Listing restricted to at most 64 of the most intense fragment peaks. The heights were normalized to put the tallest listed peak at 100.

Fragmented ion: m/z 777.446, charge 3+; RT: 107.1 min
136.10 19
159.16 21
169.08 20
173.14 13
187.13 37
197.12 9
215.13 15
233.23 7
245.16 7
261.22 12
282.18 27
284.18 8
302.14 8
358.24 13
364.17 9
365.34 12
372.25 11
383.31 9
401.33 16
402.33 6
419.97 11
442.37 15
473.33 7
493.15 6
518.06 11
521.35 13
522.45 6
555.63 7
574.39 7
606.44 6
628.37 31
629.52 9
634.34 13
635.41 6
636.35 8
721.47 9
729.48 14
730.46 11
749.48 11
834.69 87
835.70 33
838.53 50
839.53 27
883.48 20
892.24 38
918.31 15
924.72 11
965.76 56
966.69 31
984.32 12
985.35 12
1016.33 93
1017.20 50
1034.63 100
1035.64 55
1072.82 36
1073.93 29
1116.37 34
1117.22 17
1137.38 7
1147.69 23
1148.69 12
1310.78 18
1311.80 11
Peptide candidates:
1. VSITFDPFLYLPVPLPQKQK, near certain, 99%
Matched intensity: 65% | Species: Mus musculus | Neutral mass: 2329.316 Da
Fragment matches:
136.10 19 imm(Y)
159.16 21 a2
169.08 20 b2-H2O
173.14 13 ?
187.13 37 b2
197.12 9 ?
215.13 15 ?
233.23 7 ?
245.16 7 ?
261.22 12 ?
282.18 27 b3-H2O
284.18 8 ?
302.14 8 ?
358.24 13 ?
364.17 9 ?
365.34 12 ?
372.25 11 ?
383.31 9 b4-H2O or y10+++
401.33 16 b4
402.33 6 ?
419.97 11 y7++
442.37 15 ?
473.33 7 ?
493.15 6 ?
518.06 11 y9++
521.35 13 ?
522.45 6 ?
555.63 7 ?
574.39 7 y10++
606.44 6 ?
628.37 31 y5
629.52 9 y5 13C
634.34 13 ?
635.41 6 ?
636.35 8 ?
721.47 9 ?
729.48 14 ?
730.46 11 ?
749.48 11 ?
834.69 87 y14++
835.70 33 ?
838.53 50 y7
839.53 27 y7 13C
883.48 20 y15-NH3++ or y15-H2O++
892.24 38 y15++
918.31 15 ?
924.72 11 ?
965.76 56 y16++
966.69 31 ?
984.32 12 ?
985.35 12 ?
1016.33 93 y17++
1017.20 50 ?
1034.63 100 y9
1035.64 55 y9 13C
1072.82 36 y18++
1073.93 29 ?
1116.37 34 y19++
1117.22 17 ?
1137.38 7 ?
1147.69 23 y10
1148.69 12 y10 13C
1310.78 18 y11
1311.80 11 y11 13C

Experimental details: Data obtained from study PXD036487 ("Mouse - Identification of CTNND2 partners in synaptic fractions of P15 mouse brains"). Sample origin: Mus musculus. Recorded for this sample: strain: Swiss; material: brain synaptic membrane fraction; time: postnatal day 15. Digestion enzyme: trypsin. For these measurements the instrument was Orbitrap Fusion and fragmentation was done by HCD. Fragment m/z values are accurate only to about 0.5.